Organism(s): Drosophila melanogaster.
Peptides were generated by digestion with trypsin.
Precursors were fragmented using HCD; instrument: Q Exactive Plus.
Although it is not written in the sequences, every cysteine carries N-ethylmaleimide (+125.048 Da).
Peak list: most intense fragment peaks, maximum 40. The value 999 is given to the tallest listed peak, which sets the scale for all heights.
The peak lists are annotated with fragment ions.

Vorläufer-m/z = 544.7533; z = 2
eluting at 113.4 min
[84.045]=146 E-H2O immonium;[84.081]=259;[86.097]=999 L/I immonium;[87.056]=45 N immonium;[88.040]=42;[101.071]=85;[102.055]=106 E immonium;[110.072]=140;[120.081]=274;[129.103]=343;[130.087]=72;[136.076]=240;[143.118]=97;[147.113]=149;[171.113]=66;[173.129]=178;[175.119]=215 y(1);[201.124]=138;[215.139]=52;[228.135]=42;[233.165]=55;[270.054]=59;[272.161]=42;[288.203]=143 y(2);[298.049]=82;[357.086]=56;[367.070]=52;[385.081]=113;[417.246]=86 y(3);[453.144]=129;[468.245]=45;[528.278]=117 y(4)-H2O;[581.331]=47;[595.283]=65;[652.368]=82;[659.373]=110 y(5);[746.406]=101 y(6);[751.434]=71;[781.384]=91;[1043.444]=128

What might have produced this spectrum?
CNSIEEIR [98%]
Likely interfering peptide: HTISSSPAVVAISAYK, 3+, precursor 544.30. Ions: 147.113 = y(1); 468.245 = y(4); 581.331 = y(5); 652.368 = y(6); 751.434 = y(7); 781.384 = b(8)